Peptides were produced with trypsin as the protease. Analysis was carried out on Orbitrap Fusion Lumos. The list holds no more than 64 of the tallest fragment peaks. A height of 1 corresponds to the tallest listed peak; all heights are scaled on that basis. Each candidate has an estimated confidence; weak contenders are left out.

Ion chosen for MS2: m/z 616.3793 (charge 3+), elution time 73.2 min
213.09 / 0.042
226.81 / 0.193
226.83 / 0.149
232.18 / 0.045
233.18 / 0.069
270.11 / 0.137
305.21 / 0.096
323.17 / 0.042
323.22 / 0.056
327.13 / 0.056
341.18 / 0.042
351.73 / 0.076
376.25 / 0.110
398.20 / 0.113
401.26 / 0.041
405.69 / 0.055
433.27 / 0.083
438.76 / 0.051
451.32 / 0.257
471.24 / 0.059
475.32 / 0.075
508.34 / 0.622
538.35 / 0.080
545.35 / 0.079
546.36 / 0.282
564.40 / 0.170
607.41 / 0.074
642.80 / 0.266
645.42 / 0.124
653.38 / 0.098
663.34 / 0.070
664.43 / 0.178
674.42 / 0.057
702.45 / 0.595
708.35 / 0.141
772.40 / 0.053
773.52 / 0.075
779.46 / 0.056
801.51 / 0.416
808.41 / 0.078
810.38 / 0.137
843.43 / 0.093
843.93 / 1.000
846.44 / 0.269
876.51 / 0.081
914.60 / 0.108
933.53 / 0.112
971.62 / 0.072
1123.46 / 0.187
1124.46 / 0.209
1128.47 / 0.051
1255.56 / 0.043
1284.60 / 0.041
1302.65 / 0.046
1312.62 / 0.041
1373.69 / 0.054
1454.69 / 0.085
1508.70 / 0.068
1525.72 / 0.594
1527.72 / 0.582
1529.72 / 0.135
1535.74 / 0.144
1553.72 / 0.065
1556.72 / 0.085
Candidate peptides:
#1 (+304.21)-GAIVGVIGPN(+0.98)GVGK(+304.21) [secure, 99%]
PTMs: a TMTpro tag on the N-terminus, deamidation on N10 and a TMTpro tag on K14 | Theoretical neutral mass: 1846.1173 Da | Explained intensity: 36% | Backbone bonds with an ion: 12 of 13 | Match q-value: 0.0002 | Protein match: Energy-dependent translational throttle protein EttA (ettA, Q6MNC7) | Neutral mass: 1846.116 Da
Assigned peaks: 451.32 (y1), 508.34 (y2), 607.41 (y3), 664.43 (y4), 779.46 (y5), 876.51 (y6), 438.76 (y6 2+), 933.53 (y7), 433.27 (b2), 546.36 (b3), 645.42 (b4), 702.45 (b5), 801.51 (b6), 914.60 (b7), 971.62 (b8), 773.52 (a6), 270.11 (int(GPN(+0.98))), 327.13 (int(GPN(+0.98)G)), 305.21 (tag ion)